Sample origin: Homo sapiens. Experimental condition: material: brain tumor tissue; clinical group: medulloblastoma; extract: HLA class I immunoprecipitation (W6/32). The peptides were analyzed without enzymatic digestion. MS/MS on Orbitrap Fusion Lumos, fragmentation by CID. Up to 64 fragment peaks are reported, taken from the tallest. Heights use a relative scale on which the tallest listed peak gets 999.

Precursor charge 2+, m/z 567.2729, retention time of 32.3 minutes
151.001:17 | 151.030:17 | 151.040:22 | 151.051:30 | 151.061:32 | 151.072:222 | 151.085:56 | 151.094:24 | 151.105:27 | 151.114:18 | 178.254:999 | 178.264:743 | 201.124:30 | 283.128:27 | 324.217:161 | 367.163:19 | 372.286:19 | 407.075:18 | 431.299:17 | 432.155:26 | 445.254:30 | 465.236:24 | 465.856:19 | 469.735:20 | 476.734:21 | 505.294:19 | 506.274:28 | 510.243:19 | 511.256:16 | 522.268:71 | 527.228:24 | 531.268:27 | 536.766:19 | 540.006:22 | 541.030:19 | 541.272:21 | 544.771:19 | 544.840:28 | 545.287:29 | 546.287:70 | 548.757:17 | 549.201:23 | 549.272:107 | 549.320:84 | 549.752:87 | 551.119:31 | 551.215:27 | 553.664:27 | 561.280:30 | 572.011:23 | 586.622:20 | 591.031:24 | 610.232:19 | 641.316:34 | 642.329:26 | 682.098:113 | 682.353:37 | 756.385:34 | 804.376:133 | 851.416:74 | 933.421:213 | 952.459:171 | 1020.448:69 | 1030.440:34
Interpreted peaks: 283.128: y(2) +TY | 641.316: y(5) +KTE | 804.376: y(6) +Y | 933.421: y(7) +E | 1020.448: y(8) +S | 201.124: b(2) +LS | 851.416: b(7) | 952.459: b(8) +T | 476.734: b(8)++
Call: LSEYKTETY [99%]
Modified residues: none | Error: +2.1 ppm | Matched intensity: 17% | Bond coverage: 6 of 8 | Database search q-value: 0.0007 | Organism: Homo sapiens | Observed mass: 1132.531 Da | Stretches of unproven order: K5-E7